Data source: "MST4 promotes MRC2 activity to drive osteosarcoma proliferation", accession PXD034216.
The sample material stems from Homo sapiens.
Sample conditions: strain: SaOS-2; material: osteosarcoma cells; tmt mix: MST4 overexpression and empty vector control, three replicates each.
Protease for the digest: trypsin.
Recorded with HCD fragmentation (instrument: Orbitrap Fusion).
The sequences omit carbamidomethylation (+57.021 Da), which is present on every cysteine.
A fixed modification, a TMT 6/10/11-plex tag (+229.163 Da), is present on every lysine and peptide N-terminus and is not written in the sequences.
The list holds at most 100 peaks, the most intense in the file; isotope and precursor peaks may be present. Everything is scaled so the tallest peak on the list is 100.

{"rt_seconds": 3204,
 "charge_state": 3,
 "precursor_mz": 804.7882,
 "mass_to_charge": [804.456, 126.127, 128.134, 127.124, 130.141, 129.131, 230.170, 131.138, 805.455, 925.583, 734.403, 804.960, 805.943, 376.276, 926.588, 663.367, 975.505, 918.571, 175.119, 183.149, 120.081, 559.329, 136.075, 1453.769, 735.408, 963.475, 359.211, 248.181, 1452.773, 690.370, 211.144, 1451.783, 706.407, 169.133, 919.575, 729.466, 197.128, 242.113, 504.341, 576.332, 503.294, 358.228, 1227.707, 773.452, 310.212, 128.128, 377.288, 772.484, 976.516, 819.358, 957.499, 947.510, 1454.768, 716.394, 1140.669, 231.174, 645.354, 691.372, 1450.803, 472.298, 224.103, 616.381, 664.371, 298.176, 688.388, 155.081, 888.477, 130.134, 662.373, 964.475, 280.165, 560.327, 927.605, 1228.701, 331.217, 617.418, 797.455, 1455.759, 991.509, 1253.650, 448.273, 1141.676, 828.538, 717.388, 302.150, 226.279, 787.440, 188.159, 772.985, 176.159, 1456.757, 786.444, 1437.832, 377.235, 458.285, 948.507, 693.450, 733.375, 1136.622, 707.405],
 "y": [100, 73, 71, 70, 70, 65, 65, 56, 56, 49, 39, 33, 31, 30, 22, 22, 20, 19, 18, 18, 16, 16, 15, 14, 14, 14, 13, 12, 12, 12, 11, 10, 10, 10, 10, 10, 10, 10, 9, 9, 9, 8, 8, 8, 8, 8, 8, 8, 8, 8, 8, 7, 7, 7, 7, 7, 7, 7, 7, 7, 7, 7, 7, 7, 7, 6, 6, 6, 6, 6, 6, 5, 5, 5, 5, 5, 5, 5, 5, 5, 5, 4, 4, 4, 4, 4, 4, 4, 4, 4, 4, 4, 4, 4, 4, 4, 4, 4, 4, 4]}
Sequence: FAQSAPGSPLSSQPVLITVQR - 0.99
PTMs: only the fixed ones
Molecular formula: C105[13C]4H179N28[15N]O32
Error: +2.2 ppm
Matched intensity: 59%
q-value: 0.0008
From protein: Forkhead box protein K2 (FOXK2, Q01167)
Order not shown by the fragments: P6-G7, P9-L10, S12-Q13, T18-Q20
Assigned peaks: 120.081 is imm F, 126.127 is reporter ion, 127.124 is reporter ion, 128.128 is reporter ion, 128.134 is reporter ion, 129.131 is reporter ion, 130.134 is reporter ion, 130.141 is reporter ion, 131.138 is reporter ion, 175.119 is y1, 224.103 is internal PGS-18, 230.170 is whole tag, 231.174 is whole tag+i, 242.113 is internal PGS, 280.165 is internal SPL-18, 298.176 is internal SPL, 310.212 is internal PVL, 377.235 is b1, 448.273 is b2, 503.294 is y4, 576.332 is b3, 616.381 is y5, 645.354 is b4-18, 662.373 is y12-17^2, 663.367 is b4, 664.371 is b4+i, 706.407 is a5, 707.405 is a5+i, 716.394 is b5-18, 717.388 is b5-17, 729.466 is y6, 734.403 is b5, 735.408 is b5+i, 828.538 is y7, 888.477 is b7, 925.583 is y8, 926.588 is y8+i, 947.510 is a8, 948.507 is a8+i, 957.499 is b8-18, 975.505 is b8, 976.516 is b8+i, 1140.669 is y10, 1141.676 is y10+i, 1227.707 is y11, 1228.701 is y11+i, 1437.832 is y13